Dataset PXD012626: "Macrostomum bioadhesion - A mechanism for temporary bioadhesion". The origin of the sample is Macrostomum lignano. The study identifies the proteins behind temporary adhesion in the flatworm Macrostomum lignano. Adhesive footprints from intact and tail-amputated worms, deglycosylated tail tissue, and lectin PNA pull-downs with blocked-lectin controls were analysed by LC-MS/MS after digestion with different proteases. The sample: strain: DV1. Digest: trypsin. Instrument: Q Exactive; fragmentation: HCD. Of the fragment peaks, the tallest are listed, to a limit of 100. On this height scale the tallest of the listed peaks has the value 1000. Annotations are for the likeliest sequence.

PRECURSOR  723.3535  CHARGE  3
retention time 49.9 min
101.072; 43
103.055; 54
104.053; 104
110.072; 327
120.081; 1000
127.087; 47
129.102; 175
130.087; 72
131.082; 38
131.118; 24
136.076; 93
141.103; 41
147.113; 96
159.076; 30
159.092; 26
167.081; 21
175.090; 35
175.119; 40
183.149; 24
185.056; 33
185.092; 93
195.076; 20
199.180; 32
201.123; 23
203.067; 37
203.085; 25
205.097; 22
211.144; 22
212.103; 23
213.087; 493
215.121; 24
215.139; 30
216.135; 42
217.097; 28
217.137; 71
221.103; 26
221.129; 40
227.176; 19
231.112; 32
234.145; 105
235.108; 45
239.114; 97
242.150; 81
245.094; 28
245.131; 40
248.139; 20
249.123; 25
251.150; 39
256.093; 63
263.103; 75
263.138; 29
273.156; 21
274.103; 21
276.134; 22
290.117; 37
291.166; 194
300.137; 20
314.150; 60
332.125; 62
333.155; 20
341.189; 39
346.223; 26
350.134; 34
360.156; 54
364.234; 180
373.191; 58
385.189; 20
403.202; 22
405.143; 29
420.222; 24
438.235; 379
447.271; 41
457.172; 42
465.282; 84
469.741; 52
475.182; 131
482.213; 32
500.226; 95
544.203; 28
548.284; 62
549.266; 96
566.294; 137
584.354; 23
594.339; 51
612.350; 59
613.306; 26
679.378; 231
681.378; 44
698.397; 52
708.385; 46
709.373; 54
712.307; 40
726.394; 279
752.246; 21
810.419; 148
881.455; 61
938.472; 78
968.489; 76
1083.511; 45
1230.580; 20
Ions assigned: y1 147.113, y2 234.145, y3 291.166, y4 438.235, y5 566.294, y6 679.378, y7 810.419, y8 881.455, y9 968.489, y10 1083.511, y11 1230.580, b2 227.176, b3 364.234, b4 465.282, b5 612.350, b6 726.394, b8 938.472, b8(2+) 469.741, y1-H2O 129.102, y1-NH3 130.087, y2-H2O 216.135, y3-H2O 273.156, y4-H2O 420.222, y5-H2O 548.284, y5-NH3 549.266, b3-H2O 346.223, b4-H2O 447.271, b5-H2O 594.339, b6-H2O 708.385, b6-NH3 709.373, a2 199.180, a5 584.354, a6 698.397, internal SA-CO 131.082, internal SA 159.076, internal AM-CO 175.090, internal DS-H2O 185.056, internal PD-CO 185.092, internal DS 203.067, internal AM 203.085, internal FG 205.097, internal NP 212.103, internal PD 213.087, internal ML-CO 217.137, internal HT-H2O 221.103, internal TF-CO 221.129, internal TF-H2O 231.112, internal DF-CO 235.108, internal HT 239.114, internal LQ 242.150, internal ML 245.131, internal QF-CO 248.139, internal TF 249.123, internal LH 251.150, internal DSA-H2O 256.093, internal DF 263.103, internal DSA 274.103, internal QF 276.134, internal SAM 290.117, internal FDS-H2O 332.125, internal QFG 333.155, internal FDS 350.134, internal PDF 360.156, internal MLQ 373.191, internal SAML 403.202, internal DSAM 405.143, internal PDFD 475.182, internal HTFN 500.226, Q immonium 101.072, M immonium 104.053, H immonium 110.072, F immonium 120.081
Candidate: LLHTFNPDFDSAMLQFGSK [secure]
PTMs: none; Chemical formula: C99H146N24O29S; Backbone bonds with an ion: 16 of 18; Measured neutral mass: 2167.039 Da; Order not shown by the fragments: P7-D8